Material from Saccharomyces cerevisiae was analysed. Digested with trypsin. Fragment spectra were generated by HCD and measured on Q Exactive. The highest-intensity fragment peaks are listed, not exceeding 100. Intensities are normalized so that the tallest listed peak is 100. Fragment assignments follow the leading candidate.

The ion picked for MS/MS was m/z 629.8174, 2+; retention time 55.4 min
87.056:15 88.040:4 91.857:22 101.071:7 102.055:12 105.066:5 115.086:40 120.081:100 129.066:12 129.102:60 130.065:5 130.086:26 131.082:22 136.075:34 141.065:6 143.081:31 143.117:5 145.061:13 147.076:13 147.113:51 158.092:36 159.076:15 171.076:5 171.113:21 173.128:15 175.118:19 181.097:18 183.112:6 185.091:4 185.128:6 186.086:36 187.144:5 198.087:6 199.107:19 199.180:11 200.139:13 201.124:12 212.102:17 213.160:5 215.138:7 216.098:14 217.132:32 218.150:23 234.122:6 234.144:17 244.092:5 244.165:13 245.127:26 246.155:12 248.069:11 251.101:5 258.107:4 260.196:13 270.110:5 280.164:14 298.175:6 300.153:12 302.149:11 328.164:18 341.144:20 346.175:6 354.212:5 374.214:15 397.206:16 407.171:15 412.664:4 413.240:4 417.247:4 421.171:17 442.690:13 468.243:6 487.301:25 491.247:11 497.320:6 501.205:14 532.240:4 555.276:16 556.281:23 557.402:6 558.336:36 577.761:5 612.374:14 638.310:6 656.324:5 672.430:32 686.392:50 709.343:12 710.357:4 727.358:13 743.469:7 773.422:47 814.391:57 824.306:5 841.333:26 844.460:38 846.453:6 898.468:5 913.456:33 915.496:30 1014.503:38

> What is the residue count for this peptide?
12 residues long.

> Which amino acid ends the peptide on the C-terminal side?
It is lysine (K).

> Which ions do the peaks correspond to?
* 147.113 = y1 +K
* 234.144 = y2 +S
* 397.206 = y3 +Y
* 468.243 = y4 +A
* 555.276 = y5 +S
* 656.324 = y6 +T
* 727.358 = y7 +A
* 814.391 = y8 +S
* 913.456 = y9 +V
* 1014.503 = y10 +T
* 556.281 = y11++ +P
* 245.127 = b2 +FP
* 346.175 = b3 +T
* 129.102 = y1-H2O
* 130.086 = y1-NH3
* 638.310 = y6-H2O
* 709.343 = y7-H2O
* 328.164 = b3-H2O
* 217.132 = a2
* 280.164 = int. PTV-H2O
* 298.175 = int. PTV
* 120.081 = imm. F
* 136.075 = imm. Y

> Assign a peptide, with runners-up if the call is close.
FPTVSATSAYSK (prob. 99%)